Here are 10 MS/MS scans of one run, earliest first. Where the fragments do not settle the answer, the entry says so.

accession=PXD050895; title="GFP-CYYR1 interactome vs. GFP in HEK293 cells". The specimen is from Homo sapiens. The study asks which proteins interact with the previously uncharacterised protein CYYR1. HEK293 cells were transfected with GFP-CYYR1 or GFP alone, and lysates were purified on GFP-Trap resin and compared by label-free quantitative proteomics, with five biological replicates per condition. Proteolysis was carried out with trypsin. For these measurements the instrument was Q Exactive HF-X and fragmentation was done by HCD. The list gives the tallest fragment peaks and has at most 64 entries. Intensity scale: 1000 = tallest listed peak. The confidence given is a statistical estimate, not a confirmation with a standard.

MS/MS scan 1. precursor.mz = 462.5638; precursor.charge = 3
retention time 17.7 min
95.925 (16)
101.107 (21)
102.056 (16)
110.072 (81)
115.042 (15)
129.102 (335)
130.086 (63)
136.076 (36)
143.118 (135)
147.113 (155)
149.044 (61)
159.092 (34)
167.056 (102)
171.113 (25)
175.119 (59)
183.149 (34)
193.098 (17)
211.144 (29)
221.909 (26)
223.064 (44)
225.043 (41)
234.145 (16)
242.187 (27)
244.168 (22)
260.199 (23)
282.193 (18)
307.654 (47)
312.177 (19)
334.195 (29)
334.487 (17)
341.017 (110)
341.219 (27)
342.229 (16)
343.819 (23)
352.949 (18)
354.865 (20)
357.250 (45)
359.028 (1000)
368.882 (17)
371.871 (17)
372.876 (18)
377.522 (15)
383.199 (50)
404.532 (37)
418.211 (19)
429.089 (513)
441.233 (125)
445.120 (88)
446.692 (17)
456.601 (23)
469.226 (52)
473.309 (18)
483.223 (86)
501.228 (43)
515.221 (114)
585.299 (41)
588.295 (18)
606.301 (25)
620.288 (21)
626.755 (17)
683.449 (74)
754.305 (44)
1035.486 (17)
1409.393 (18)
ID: RRGEDMM(ox)HPLK [toss-up, 45%]; else RRGEDM(ox)MHPLK [toss-up, 45%]
Annotated peaks (top candidate): 129.102 = y1-H2O, 147.113 = y1, 441.233 = prec-CH4SO+++, 515.221 = b8++, 110.072 = imm. H, 130.086 = y1-NH3, 307.654 = b5++, 357.250 = y3, 242.187 = y2-H2O, 260.199 = y2, 101.107 = imm. K, 620.288 = b10++, 446.692 = b7++, 102.056 = imm. E

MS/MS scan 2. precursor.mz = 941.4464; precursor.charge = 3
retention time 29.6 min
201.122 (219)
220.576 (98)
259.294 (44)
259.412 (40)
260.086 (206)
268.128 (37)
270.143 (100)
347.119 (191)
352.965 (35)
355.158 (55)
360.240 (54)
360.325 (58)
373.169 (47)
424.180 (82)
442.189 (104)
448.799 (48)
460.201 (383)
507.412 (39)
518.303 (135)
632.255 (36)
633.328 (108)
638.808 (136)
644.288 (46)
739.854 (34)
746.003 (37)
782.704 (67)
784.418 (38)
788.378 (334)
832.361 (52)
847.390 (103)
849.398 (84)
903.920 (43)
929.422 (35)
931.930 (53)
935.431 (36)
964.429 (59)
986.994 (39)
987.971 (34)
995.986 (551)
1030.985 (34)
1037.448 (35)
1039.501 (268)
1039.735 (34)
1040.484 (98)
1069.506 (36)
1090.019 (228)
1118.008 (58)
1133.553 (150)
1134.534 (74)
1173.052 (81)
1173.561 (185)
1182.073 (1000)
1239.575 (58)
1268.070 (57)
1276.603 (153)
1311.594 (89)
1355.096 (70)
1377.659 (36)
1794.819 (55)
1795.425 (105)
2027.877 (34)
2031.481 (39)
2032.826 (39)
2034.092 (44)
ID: LSSGDPSTSPSLSQTTPSKDTDDQSRK [near certain, 99%]
Annotated peaks: 1182.073 = y22++, 995.986 = y18++, 460.201 = b5, 1039.501 = y19++, 1090.019 = y20++, 201.122 = b2, 260.086 = int SGD, 347.119 = int SSGD, 1173.561 = y22-NH3++, 1276.603 = y11, 1133.553 = y21++, 638.808 = y11++, 518.303 = y4, 633.328 = y5, 442.189 = b5-H2O, 847.390 = y15++, 270.143 = b3-H2O, 1311.594 = y25++, 849.398 = y7, 1173.052 = y22-H2O++, 1355.096 = y26++, 964.429 = y8, 1239.575 = y23++, 1268.070 = y24++, 832.361 = b9, 373.169 = int PSTS, 644.288 = b7, 986.994 = y18-H2O++, 935.431 = prec-H2O+++, 1377.659 = y12, 929.422 = b10, 1030.985 = y19-NH3++, 739.854 = y13++

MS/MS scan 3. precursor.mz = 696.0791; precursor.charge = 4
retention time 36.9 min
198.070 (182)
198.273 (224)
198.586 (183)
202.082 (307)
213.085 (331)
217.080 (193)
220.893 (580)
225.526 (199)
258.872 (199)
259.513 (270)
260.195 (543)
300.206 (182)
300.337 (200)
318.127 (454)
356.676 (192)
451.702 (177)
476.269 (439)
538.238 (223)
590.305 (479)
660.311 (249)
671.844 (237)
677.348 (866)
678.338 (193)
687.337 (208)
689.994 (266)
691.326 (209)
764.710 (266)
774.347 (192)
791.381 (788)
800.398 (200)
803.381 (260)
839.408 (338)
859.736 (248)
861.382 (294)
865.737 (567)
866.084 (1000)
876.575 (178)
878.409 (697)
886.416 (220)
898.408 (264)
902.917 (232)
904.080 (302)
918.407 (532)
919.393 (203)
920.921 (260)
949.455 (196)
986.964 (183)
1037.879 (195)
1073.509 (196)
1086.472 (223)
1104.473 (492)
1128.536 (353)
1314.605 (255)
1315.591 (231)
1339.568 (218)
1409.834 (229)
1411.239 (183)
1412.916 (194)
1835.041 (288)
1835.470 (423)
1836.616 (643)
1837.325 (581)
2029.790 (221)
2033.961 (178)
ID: ADSTDIRSEEPLKTDSSASNSNSELK [very likely, 90%]
Annotated peaks: 677.348 = y6, 791.381 = y7, 878.409 = y8, 865.737 = y24+++, 260.195 = y2, 1104.473 = b10, 590.305 = y5, 476.269 = y4, 839.408 = y16++, 904.080 = y25+++, 861.382 = y8-NH3, 764.710 = y21+++, 1314.605 = b12, 660.311 = y6-NH3, 1086.472 = b10-H2O, 1339.568 = y13, 949.455 = y9, 774.347 = y7-NH3, 986.964 = b19-H2O++

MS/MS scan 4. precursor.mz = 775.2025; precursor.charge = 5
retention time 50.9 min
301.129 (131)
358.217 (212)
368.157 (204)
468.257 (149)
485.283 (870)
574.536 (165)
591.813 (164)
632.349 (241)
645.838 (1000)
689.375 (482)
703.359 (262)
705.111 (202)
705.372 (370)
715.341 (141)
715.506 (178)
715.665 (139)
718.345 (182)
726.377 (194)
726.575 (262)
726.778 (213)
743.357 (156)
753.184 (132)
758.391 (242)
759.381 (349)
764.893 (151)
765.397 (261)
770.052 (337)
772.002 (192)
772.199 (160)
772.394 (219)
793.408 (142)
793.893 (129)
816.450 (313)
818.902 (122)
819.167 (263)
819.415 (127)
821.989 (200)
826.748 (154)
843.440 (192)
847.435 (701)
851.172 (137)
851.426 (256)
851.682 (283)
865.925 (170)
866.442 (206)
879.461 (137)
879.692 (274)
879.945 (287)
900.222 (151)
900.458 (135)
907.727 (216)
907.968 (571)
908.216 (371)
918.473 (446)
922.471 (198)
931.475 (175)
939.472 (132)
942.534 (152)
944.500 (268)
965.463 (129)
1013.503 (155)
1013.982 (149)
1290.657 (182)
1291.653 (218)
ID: LMLLEKDVNPGGKEETPGQRPAVTETHQLAELNEK [toss-up, 60%]
Annotated peaks: 689.375 = b13-H2O++, 918.473 = y16++, 816.450 = y7, 944.500 = y8, 703.359 = y6, 726.575 = y33^5 M+1, 726.778 = y33^5 M+2, 358.217 = b3, 726.377 = y33^5, 591.813 = y10++, 942.534 = b8, 939.472 = y26+++, 818.902 = b15-NH3++

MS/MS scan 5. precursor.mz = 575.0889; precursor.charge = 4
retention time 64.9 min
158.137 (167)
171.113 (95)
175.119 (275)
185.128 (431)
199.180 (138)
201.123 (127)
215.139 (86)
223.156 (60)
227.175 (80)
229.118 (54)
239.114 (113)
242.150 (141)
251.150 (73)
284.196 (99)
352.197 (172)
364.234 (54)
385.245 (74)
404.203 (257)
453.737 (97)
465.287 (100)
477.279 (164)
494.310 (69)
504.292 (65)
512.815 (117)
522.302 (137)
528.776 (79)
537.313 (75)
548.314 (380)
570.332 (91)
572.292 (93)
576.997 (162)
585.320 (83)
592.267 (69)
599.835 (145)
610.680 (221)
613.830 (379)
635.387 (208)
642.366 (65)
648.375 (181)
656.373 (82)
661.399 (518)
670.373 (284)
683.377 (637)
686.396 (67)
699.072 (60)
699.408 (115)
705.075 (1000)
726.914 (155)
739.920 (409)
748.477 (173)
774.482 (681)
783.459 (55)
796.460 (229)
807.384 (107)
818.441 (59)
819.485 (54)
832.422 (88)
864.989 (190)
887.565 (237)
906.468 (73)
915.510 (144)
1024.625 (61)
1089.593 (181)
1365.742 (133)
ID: AIGIITHILPEDHLLLASSKR [near certain, 99%]
Annotated peaks: 705.075 = y19+++, 774.482 = y7, 683.377 = y12++, 661.399 = y6, 185.128 = b2, 739.920 = y13++, 548.314 = y5, 175.119 = y1, 887.565 = y8, 796.460 = y14++, 610.680 = y16+++, 864.989 = y15++, 648.375 = y17+++, 352.197 = int ITH, 477.279 = y4, 576.997 = y15+++, 915.510 = y16++, 242.150 = b3, 199.180 = int II-CO, 1365.742 = y12, 512.815 = y9++, 239.114 = int TH, 284.196 = int IGI, 171.113 = int IG, 570.332 = y10++, 215.139 = int IT, 227.175 = int II, 385.245 = int GIIT, 251.150 = int HI, 1024.625 = y9, 223.156 = int HI-CO, 364.234 = int HIL

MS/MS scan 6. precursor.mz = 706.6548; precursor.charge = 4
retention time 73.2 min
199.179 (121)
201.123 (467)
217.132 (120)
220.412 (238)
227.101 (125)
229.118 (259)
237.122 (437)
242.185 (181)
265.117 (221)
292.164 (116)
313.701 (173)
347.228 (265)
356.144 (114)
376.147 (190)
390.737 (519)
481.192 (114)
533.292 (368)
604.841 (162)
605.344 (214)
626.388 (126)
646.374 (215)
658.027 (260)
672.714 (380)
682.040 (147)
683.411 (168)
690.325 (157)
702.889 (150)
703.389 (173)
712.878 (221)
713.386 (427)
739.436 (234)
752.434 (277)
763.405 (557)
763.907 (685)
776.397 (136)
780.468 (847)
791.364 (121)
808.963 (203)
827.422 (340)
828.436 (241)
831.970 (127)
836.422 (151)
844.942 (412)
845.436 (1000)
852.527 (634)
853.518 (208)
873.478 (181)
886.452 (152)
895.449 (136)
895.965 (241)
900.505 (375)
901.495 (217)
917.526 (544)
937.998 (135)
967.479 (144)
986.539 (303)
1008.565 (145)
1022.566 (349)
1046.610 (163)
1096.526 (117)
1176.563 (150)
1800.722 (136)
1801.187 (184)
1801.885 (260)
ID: ILGRELGLPEELVSRHPFPGPGLAIR [very likely, 90%]
Annotated peaks: 780.468 = y8, 852.527 = b8, 390.737 = y8++, 900.505 = b16++, 1022.566 = b18++, 986.539 = y18++, 752.434 = y14++, 658.027 = y18+++, 739.436 = b7, 808.963 = y15++, 873.478 = y16++, 703.389 = y13++ M+1, 313.701 = y6++, 683.411 = y7, 702.889 = y13++, 682.040 = b18+++, 937.998 = y17++, 831.970 = b15++, 626.388 = y6, 199.179 = a2, 356.144 = int PEE
Likely co-fragmented peptide: EVIKPYDWTYTTDYKGTLLGESLK (4+, m/z 705.86): 229.118 = b2, 347.228 = y3, 533.292 = y5, 646.374 = y6, 845.436 = b7, 917.526 = y9

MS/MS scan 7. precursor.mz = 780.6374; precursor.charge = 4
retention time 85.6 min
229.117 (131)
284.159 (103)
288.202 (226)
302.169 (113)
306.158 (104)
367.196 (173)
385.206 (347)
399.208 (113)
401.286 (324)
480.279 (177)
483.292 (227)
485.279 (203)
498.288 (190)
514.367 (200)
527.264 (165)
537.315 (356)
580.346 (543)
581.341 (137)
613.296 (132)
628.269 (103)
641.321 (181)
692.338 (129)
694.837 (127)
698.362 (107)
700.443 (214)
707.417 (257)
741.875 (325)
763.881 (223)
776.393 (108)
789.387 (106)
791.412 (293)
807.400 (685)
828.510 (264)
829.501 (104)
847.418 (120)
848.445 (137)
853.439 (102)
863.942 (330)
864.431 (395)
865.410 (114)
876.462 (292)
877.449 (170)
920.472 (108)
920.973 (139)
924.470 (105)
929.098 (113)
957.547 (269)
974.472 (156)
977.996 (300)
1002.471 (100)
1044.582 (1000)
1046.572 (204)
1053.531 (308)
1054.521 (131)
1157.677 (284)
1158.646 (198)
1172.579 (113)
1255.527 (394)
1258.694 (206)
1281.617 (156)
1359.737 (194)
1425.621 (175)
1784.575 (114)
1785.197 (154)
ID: SLFNRMDFEDLGLVVDWDHHLPPPAAK [very likely, 90%]
Annotated peaks: 580.346 = y6, 1255.527 = b10, 741.875 = y13++, 791.412 = y14++, 876.462 = y16++, 483.292 = y5, 1425.621 = b12, 692.338 = y12++, 847.418 = b21+++, 776.393 = prec-NH3++++, 628.269 = b10++

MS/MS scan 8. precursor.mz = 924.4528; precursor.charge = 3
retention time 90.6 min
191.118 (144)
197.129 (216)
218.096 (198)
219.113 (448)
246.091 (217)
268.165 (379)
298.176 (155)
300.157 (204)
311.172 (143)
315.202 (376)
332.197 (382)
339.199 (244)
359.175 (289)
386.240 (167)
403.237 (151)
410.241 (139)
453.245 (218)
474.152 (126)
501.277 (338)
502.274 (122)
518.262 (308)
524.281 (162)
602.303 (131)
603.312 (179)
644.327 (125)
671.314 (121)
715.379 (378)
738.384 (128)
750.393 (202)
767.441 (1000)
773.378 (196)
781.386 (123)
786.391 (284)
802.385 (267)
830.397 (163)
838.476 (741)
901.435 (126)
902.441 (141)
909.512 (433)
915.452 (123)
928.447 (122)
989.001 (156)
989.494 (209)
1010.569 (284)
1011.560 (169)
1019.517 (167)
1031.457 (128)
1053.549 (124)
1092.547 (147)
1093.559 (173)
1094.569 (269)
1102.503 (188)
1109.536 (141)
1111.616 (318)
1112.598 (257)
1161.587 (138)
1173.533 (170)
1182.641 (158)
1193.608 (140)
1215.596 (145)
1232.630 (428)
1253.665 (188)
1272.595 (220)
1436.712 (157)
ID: NMITGTAPLDGCILVVAANDGPM(ox)PQTR [very likely, 90%]
Annotated peaks: 501.277 = y4, 359.175 = b3, 786.391 = b8, 802.385 = y7, 1272.595 = y12, 246.091 = b2, 218.096 = a2, 1102.503 = y10, 1173.533 = y11, 1109.536 = y11-CH4SO, 1031.457 = y9, 928.447 = y18-NH3++, 671.314 = b7-H2O

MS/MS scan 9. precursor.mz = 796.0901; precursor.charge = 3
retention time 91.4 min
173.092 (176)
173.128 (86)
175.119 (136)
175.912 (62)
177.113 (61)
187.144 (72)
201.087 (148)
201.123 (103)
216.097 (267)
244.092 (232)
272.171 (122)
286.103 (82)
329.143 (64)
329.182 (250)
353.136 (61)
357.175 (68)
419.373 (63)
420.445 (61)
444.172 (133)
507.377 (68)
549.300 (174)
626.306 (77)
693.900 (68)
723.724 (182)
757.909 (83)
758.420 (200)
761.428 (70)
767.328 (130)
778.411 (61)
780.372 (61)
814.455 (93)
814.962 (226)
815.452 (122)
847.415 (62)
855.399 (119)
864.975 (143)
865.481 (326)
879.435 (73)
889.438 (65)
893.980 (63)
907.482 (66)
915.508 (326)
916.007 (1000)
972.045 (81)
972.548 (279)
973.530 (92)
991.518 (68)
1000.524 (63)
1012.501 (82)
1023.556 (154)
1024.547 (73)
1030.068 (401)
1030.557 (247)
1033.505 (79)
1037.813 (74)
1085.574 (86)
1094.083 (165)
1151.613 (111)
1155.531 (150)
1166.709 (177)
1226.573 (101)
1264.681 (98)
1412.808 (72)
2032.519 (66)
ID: AEQDITTLEQSISRLEGQVLR [very likely, 90%]
Annotated peaks: 915.508 = y16++, 173.092 = a2, 201.087 = b2, 864.975 = y15++, 175.119 = y1, 444.172 = b4, 855.399 = b8-NH3, 814.455 = y14++, 757.909 = y13++, 972.045 = y17++, 329.143 = b3

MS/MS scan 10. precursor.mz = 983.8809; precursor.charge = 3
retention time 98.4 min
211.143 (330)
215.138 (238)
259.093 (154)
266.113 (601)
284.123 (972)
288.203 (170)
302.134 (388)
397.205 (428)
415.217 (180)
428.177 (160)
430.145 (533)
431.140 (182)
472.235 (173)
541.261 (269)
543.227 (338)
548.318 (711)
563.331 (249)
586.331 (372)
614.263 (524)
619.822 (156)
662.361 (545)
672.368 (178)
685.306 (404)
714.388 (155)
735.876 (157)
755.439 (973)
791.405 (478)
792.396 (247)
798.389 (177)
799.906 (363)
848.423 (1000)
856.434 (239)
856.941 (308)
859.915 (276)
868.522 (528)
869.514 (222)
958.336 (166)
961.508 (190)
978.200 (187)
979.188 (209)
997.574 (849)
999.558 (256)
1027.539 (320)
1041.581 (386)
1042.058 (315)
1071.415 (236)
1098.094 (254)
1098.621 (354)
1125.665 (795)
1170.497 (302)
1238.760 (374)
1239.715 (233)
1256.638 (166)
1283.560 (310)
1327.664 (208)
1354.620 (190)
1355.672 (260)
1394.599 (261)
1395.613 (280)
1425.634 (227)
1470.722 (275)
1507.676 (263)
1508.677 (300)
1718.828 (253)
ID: SRSVIEQGGIQTVDQLIKELPELLQR [very likely, 90%]
Annotated peaks: 755.439 = y6, 997.574 = y8, 1125.665 = y9, 868.522 = y7, 791.405 = b15-NH3++, 1041.581 = b19++, 1238.760 = y10, 799.906 = b15++, 1027.539 = b10, 999.558 = a10, 1098.094 = b20++, 563.331 = y9++, 978.200 = prec-NH3+++, 672.368 = b6, 1256.638 = b12, 735.876 = b14++, 619.822 = b12-H2O++